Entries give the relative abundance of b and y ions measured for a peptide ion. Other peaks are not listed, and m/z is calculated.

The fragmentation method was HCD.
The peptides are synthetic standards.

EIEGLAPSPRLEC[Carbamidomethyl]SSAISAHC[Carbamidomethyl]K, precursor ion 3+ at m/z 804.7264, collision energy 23
542.2820 10 b5+
613.3192 10 b6+
900.4300 100 y16++
935.9485 50 y17++
1021.0013 25 y19++
1085.5226 25 y20++

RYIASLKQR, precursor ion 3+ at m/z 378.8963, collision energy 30
175.1190 34 y1+
216.1399 8 y3++
252.6501 2 b4++
272.6819 11 y4++
296.1661 2 b5++
303.1775 58 y2+
316.1979 10 y5++
320.1717 26 b2+
351.7165 4 y6++
408.2585 1 y7++
431.2725 100 y3+
433.2558 55 b3+
480.7849 1 b8++
489.7902 3 y8++
504.2929 39 b4+
544.3566 26 y4+
591.3250 50 b5+
631.3886 31 y5+
702.4257 11 y6+
704.4090 9 b6+
815.5098 2 y7+
832.5040 1 b7+

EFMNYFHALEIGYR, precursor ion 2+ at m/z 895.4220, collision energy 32
175.1190 14 y1+
277.1183 33 b2+
338.1823 3 y2+
395.2037 19 y3+
408.1588 9 b3+
479.7589 21 y8++
508.2878 30 y4+
522.2017 9 b4+
553.2931 7 y9++
634.8248 7 y10++
637.3304 22 y5+
685.2650 9 b5+
691.8462 13 y11++
750.4145 37 y6+
757.3665 14 y12++
821.4516 77 y7+
830.9007 6 y13++
832.3334 2 b6+
958.5105 100 y8+
969.3923 7 b7+
1040.4294 6 b8+
1105.5789 77 y9+
1153.5135 3 b9+
1268.6422 30 y10+
1282.5562 5 b10+
1382.6852 26 y11+
1395.6401 2 b11+
1513.7256 11 y12+

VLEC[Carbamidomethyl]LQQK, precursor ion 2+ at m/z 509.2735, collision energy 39
147.1128 39 y1+
213.1598 100 b2+
275.1714 69 y2+
338.6760 4 y5++
342.2024 7 b3+
403.2299 42 y3+
502.2330 4 b4+
516.3140 60 y4+
676.3447 86 y5+
805.3873 97 y6+
918.4713 32 y7+

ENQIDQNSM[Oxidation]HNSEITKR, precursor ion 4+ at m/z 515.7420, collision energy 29
175.1190 9 y1+
244.0928 28 b2+
259.1765 6 y4++
303.2139 2 y2+
323.6978 2 y5++
328.8456 2 y8+++
367.2138 2 y6++
372.1514 8 b3+
404.2616 18 y3+
406.8680 8 y10+++
424.2352 4 y7++
444.8824 11 y11+++
485.2354 5 b4+
487.5685 16 y12+++
492.7647 18 y8++
517.3456 18 y4+
525.9108 100 y13+++
563.6055 44 y14+++
566.2824 8 y9++
606.2917 5 y15+++
609.7984 31 y10++
644.3060 2 y16+++
646.3882 5 y5+
666.8199 79 y11++
728.3210 2 b6+
730.8492 15 y12++
733.4203 6 y6+
788.3626 53 y13++
844.9047 3 y14++
847.4632 5 y7+
984.5221 3 y8+

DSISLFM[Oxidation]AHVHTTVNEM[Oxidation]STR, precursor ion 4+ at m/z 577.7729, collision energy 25
203.0663 14 b2+
316.1503 4 b3+
363.1987 7 y3+
510.2341 2 y4+
559.2710 7 b10++
598.2750 27 y15+++
635.9697 20 y16+++
639.2767 2 y5+
664.9804 100 y17+++
702.6750 38 y18+++
714.3384 2 y12++
749.8570 4 y13++
753.3196 11 y6+
823.3747 9 y14++
852.3880 2 y7+
896.9089 20 y15++
953.4357 7 y8+
996.9669 2 y17++

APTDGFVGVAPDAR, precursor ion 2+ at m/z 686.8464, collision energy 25
169.0972 33 b2+
246.1561 61 y2+
270.1448 26 b3+
361.1830 93 y3+
385.1718 16 b4+
458.2358 28 y4+
529.2729 43 y5+
589.2617 23 b6+
628.3413 30 y6+
651.3279 39 y13++
685.3628 100 y7+
688.3301 35 b7+
784.4312 47 y8+
844.4199 17 b9+
915.4570 100 b10+
931.4996 20 y9+
988.5211 23 y10+
1012.5098 8 b11+
1103.5480 21 y11+
1127.5367 16 b12+
1204.5957 26 y12+

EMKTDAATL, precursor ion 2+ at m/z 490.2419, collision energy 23
132.1019 75 y1+
233.1496 100 y2+
261.0904 3 b2+
304.1867 5 y3+
374.1707 3 b7++
424.6945 14 b8++
676.2971 9 b6+
719.3934 14 y7+
747.3342 56 b7+
848.3818 39 b8+
850.4339 3 y8+

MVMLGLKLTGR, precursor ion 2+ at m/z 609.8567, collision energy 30
175.1190 18 y1+
231.1162 65 b2+
232.1404 2 y2+
333.1881 12 y3+
362.1566 43 b3+
372.7400 10 y7++
429.2820 31 y8++
446.2722 18 y4+
494.8022 90 y9++
544.3364 22 y10++
574.3671 27 y5+
687.4512 16 y6+
744.4727 100 y7+
857.5567 47 y8+
988.5972 75 y9+
1087.6656 4 y10+